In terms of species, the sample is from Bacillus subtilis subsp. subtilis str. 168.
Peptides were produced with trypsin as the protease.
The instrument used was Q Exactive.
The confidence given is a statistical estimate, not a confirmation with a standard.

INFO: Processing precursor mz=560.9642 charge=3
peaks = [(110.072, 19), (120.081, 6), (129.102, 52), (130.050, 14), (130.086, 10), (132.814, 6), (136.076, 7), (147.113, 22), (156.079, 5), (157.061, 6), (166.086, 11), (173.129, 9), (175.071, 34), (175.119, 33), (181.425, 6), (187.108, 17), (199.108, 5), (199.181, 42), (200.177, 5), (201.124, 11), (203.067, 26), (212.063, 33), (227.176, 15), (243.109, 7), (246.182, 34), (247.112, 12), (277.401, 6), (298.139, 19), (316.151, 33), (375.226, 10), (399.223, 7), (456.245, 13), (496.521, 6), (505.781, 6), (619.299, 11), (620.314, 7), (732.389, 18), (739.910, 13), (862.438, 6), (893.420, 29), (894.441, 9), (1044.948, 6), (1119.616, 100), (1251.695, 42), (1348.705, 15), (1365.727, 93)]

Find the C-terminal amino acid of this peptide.
R (arginine).

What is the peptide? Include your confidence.
DSLNQLVNRHESLR
P(correct): 0.99

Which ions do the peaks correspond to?
| m/z | ion |
|---|---|
| 175.12 | y1 |
| 399.22 | y6++ |
| 456.25 | y7++ |
| 505.78 | y8++ |
| 1251.70 | y10 |
| 1365.73 | y11 |
| 739.91 | y12++ |
| 203.07 | b2 |
| 316.15 | b3 |
| 1348.71 | y11-NH3 |
| 298.14 | b3-H2O |
| 175.07 | a2 |
| 173.13 | int. SL-CO |
| 201.12 | int. SL |
| 243.11 | int. NQ |
| 110.07 | immonium H |

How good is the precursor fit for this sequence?
Using the theoretical m/z of 560.9641, one obtains an error of +0.3 ppm.

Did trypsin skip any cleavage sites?
The peptide has 1, after R9.

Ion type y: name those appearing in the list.
y1, y6, y7, y8, y10, y11 and y12.

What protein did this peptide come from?
Surfactin synthase subunit 2 (srfAB, Q04747), residues 2138 to 2151.